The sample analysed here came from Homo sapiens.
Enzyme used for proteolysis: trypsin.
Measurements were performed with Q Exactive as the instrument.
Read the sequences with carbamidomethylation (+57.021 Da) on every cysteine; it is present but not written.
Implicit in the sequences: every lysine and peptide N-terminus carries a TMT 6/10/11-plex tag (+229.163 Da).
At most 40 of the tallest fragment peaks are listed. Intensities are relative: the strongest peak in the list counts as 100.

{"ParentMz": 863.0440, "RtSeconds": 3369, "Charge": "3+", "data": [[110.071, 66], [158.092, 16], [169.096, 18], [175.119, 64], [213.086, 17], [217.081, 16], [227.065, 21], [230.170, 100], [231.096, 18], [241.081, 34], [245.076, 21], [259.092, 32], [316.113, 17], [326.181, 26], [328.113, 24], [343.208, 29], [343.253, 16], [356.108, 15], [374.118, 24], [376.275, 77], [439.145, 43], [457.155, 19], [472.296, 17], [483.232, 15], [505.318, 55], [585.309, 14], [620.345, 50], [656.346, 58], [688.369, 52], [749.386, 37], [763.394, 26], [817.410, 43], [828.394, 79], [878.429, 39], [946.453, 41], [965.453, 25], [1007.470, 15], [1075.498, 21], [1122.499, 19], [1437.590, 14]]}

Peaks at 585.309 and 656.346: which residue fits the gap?
The step is 71.037; alanine (A) has residue mass 71.037 and matches it.

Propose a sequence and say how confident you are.
1) IETDEEESCDNAHGDANQPAR (99%)

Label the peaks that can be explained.
imm(H) (110.071) | y1-17 (158.092) | PA internal (169.096) | y1 (175.119) | ET-18 internal (213.086) | TD internal (217.081) | DE-18 internal (227.065) | whole tag (230.170) | ET internal (231.096) | EE-18 internal (241.081) | DE internal (245.076) | EE internal (259.092) | y3-17 (326.181) | y3 (343.208) | b1 (343.253) | DEE-18 internal (356.108) | DEE internal (374.118) | b2 (472.296) | y9^2 (483.232) | y5 (585.309) | y6 (656.346) | b4 (688.369) | b5 (817.410) | y8 (828.394) | b6 (946.453) | y9 (965.453) | b7 (1075.498) | b10 (1437.590)

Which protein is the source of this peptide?
Remodeling and spacing factor 1 (RSF1, Q96T23), residues 1303 to 1323.

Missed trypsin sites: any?
None.

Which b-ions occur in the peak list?
b1, b2, b4, b5, b6, b7 and b10.

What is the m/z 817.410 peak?
m/z 817.410: b5, the first 5 residues (IETDE), charge 1+.